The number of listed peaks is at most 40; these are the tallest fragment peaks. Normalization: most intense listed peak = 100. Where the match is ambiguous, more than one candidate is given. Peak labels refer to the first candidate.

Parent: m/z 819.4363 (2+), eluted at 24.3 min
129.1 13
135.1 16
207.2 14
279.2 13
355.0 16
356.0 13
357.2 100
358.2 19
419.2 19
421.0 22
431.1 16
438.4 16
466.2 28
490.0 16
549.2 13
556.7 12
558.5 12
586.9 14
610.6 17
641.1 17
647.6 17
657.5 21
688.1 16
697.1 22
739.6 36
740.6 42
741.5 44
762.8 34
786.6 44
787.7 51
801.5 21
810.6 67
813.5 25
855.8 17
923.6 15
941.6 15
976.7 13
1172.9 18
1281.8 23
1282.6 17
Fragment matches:
| m/z | ion |
|---|---|
| 129.1 | y1-H2O |
| 357.2 | y3 |
| 358.2 | y3 isotope |
| 438.4 | a4 |
| 466.2 | b4 |
| 586.9 | y10++ |
| 697.1 | y6 |
| 810.6 | p-H2O++ |
| 923.6 | b8-H2O |
| 941.6 | b8 |
| 1172.9 | y10 |
| 1281.8 | b11 |
| 1282.6 | b11 isotope |
Top hit: VTQHFAKEPQDPLK
Probability correct: 0.60
Also possible: another sequence or form (0.40)
Observed mass: 1636.858 Da

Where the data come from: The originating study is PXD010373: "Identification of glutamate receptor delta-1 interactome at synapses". The sample under study is from Mus musculus. Sample conditions: strain: Swiss; material: brain synaptic membrane fraction; time: postnatal day 15; extract: immunoprecipitation, on-bead tryptic digest. Digestion protease: trypsin. Data were collected with HCD fragmentation on Orbitrap Fusion Lumos. Fragment tolerance: 0.5 m/z.